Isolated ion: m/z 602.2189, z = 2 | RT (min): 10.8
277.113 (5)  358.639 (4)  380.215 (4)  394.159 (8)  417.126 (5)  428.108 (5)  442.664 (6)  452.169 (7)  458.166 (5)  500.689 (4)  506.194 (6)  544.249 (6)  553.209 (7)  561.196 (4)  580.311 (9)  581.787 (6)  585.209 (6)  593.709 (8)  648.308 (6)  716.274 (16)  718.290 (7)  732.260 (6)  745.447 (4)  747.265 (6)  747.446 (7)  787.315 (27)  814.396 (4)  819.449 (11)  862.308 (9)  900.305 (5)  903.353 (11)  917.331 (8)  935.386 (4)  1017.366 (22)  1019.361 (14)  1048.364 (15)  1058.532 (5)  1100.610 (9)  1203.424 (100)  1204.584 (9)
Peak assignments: {"1203.424": "prec", "787.315": "y6", "1017.366": "y8", "716.274": "y5", "1048.364": "b9", "394.159": "y6 2+", "593.709": "prec-NH3 2+", "917.331": "b8", "553.209": "y4", "442.664": "y7-H2O 2+", "417.126": "b4", "358.639": "y5 2+"}
Interpretation: DADDAYHEMH (firm, 99%)
Modified residues: none
Chemical formula: C49H66N14O20S
Mass error: -5.5 ppm
Intensity explained: 55%
Bond coverage: 6 of 9
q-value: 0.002
Source protein: RRM domain-containing protein (PDIGIT_LOCUS8594, A0A9W4XS37)
Location: 59-68
Taxon: Periconia digitata
Measured neutral mass: 1202.423 Da
Residues whose order the peaks leave open: D1-A2, H7-E8

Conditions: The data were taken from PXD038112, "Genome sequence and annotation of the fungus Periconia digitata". The sample was obtained from Periconia digitata. Digested with trypsin. Instrument = timsTOF Pro.